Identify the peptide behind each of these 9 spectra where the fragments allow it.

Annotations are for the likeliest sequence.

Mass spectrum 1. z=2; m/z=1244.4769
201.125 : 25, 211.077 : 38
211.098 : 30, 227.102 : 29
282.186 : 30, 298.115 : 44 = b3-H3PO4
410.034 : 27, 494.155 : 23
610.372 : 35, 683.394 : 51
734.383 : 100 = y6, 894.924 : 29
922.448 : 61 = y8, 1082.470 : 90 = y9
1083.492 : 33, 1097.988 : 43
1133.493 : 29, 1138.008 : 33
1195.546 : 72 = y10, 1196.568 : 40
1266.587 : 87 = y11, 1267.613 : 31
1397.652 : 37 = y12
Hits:
1. NNS(ph)YTS(ph)YTMAIC(cam)GMPLDSFR, probability 0.35
2. NNS(ph)YT(ph)SYTMAIC(cam)GMPLDSFR, probability 0.10
3. NNSYT(ph)S(ph)YTMAIC(cam)GMPLDSFR, probability 0.10
4. NNSY(ph)TS(ph)YTMAIC(cam)GMPLDSFR, probability 0.10
The fragments leave the site open.

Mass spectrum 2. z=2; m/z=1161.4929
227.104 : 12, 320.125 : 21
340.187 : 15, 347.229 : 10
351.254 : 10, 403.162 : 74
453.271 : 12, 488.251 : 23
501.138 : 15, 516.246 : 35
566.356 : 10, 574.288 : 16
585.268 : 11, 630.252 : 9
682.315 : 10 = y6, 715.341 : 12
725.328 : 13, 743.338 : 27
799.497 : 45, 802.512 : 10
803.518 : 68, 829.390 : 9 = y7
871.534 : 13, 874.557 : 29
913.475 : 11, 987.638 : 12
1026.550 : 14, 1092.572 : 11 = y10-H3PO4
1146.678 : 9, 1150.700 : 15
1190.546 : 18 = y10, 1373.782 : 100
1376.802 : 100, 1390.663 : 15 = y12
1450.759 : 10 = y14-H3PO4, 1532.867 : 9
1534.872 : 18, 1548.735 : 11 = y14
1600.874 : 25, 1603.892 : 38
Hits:
1. AADDDNGDGTSLFDVFSAS(ph)PLK, probability 0.55
2. AADDDNGDGTSLFDVFS(ph)ASPLK, probability 0.05
The fragments leave the site open.

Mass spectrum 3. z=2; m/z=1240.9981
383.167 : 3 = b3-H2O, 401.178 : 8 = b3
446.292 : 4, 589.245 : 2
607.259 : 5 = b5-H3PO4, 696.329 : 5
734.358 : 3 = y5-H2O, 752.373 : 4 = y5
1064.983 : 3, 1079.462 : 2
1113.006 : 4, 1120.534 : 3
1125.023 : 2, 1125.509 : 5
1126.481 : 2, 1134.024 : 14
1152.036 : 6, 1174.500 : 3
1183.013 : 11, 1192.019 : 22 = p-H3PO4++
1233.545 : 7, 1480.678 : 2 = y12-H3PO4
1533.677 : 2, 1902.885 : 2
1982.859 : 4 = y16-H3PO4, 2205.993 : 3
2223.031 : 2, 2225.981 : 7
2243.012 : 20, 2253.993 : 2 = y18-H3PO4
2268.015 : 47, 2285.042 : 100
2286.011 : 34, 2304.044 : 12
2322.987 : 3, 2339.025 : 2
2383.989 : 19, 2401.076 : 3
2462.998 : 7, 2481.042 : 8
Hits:
1. ERDHS(ph)PTPSVFNS(ph)DEERYR, probability 0.30
2. ERDHS(ph)PTPS(ph)VFNSDEERYR, probability 0.25
3. ERDHS(ph)PT(ph)PSVFNSDEERYR, probability 0.20
4. ERDHSPT(ph)PSVFNS(ph)DEERYR, probability 0.05
The fragments leave the site open.
From protein: Pre-mRNA 3'-end-processing factor FIP1 (FIP1L1, Q6UN15)

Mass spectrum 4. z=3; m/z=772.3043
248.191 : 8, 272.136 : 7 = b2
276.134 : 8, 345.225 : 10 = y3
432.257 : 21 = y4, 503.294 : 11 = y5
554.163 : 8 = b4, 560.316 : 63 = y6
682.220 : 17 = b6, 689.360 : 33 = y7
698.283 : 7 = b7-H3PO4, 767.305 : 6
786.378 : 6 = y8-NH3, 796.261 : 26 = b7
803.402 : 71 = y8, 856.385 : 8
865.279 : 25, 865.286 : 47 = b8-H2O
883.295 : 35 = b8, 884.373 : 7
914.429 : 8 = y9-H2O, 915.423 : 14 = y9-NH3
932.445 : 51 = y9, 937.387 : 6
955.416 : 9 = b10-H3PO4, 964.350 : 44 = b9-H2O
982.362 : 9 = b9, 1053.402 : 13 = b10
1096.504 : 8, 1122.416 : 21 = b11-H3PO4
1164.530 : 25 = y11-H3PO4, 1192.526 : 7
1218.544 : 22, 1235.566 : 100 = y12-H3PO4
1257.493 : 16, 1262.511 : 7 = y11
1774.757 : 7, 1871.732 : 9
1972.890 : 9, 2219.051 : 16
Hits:
1. RDS(ph)DGANSVAS(ph)YENEGASGIR, probability 0.99
Modifications: phosphorylation on S3 and phosphorylation on S11; From protein: Linker for activation of T-cells family member 1 (LAT, O43561)

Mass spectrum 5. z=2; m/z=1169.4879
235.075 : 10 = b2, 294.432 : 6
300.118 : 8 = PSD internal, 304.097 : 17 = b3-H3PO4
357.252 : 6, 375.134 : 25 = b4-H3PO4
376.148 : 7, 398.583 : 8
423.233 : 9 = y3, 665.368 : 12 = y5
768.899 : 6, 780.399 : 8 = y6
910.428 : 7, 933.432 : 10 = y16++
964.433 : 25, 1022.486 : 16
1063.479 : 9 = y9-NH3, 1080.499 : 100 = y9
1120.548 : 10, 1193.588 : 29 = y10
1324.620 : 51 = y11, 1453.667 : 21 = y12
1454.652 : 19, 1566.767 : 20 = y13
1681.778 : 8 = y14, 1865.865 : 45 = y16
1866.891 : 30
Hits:
1. SM(ox)S(ph)APSDLEMIGNEDLEFTR, probability 0.90
2. S(ph)M(ox)SAPSDLEMIGNEDLEFTR, probability 0.10
The fragments leave the site open.
Modifications: oxidation on M2 and phosphorylation on S3; From protein: Probable E3 ubiquitin-protein ligase HECTD4 (HECTD4, Q9Y4D8)

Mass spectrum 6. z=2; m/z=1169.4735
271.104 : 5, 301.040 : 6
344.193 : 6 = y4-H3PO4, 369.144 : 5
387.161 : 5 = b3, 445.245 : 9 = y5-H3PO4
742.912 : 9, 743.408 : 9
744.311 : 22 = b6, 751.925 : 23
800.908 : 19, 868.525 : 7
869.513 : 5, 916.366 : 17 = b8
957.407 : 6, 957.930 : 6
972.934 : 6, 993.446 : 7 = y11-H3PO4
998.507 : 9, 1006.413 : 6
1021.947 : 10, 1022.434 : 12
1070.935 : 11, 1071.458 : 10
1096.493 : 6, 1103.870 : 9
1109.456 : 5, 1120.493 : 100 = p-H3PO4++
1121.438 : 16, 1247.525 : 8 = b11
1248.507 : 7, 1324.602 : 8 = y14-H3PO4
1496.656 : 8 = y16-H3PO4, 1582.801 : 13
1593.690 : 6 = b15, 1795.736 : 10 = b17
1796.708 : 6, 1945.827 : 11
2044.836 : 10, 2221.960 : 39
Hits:
1. RDDIEDGDSMISSATSDTGS(ph)AK, probability 0.80
2. RDDIEDGDSMISSATSDT(ph)GSAK, probability 0.10
The fragments leave the site open.
From protein: Protein polybromo-1 (PBRM1, Q86U86)

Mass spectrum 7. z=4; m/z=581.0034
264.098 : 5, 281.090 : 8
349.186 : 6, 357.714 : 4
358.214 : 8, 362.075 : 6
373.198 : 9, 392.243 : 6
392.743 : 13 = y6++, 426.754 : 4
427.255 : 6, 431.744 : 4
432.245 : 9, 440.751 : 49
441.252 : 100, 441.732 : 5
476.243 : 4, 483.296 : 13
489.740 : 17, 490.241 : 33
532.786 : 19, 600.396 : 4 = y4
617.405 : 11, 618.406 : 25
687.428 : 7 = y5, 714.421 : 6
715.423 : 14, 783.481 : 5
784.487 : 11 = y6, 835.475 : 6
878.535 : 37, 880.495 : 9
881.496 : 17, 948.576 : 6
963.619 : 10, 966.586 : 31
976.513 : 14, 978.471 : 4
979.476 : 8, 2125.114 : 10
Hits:
1. M(ox)ADGQM(ox)PFS(ph)C(cam)HYPSRLRR, probability 0.50
2. M(ox)ADGQM(ox)PFSC(cam)HY(ph)PSRLRR, probability 0.10
The fragments leave the site open.

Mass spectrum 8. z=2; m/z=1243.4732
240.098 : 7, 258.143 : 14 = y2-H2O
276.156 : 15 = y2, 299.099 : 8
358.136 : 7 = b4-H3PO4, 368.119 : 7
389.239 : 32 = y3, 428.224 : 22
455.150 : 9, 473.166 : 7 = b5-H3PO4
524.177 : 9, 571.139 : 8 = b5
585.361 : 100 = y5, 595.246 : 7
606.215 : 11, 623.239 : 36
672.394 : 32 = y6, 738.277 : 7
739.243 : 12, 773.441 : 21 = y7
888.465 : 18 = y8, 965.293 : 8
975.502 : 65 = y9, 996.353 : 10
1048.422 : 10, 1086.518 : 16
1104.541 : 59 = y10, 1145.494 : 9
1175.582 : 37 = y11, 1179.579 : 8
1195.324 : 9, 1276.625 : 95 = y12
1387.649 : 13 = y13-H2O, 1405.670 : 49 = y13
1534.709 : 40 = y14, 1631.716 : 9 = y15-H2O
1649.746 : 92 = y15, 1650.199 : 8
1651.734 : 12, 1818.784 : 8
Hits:
1. SSS(ph)NDS(ph)VDEETAESDTSPVLEK, probability 0.45
2. SS(ph)SNDS(ph)VDEETAESDTSPVLEK, probability 0.45
3. S(ph)SSNDS(ph)VDEETAESDTSPVLEK, probability 0.10
The fragments leave the site open.
From protein: Protein SCAF11 (SCAF11, Q99590)

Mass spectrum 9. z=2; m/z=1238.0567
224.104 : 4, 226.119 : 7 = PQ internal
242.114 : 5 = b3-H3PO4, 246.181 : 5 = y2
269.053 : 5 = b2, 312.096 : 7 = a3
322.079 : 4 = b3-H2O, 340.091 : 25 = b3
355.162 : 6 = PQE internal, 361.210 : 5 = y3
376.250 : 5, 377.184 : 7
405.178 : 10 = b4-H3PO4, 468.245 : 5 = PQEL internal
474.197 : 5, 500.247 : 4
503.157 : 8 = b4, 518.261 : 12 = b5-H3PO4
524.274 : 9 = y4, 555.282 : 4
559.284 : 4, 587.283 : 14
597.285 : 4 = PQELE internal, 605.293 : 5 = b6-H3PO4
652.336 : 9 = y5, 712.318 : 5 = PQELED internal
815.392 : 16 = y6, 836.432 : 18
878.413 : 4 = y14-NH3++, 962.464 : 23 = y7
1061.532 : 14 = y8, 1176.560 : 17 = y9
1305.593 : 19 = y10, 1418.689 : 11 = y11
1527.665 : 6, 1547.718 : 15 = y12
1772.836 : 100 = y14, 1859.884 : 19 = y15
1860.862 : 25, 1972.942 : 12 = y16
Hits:
1. S(ph)TAYLSPQELEDVFYQYDVK, probability 0.75
2. ST(ph)AYLSPQELEDVFYQYDVK, probability 0.25
The fragments leave the site open.
From protein: Mixed lineage kinase domain-like protein (MLKL, Q8NB16)

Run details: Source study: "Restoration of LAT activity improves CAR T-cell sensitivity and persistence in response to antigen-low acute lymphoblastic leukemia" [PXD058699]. Biological source: Homo sapiens. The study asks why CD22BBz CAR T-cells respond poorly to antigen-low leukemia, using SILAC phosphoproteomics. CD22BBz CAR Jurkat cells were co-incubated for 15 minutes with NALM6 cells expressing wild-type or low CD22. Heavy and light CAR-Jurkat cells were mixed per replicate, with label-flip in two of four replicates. Digested with trypsin. The measurements were made on Q Exactive HF-X. These are deconvoluted peaks, so an ion of higher charge, the precursor included, can appear at its 1+ m/z.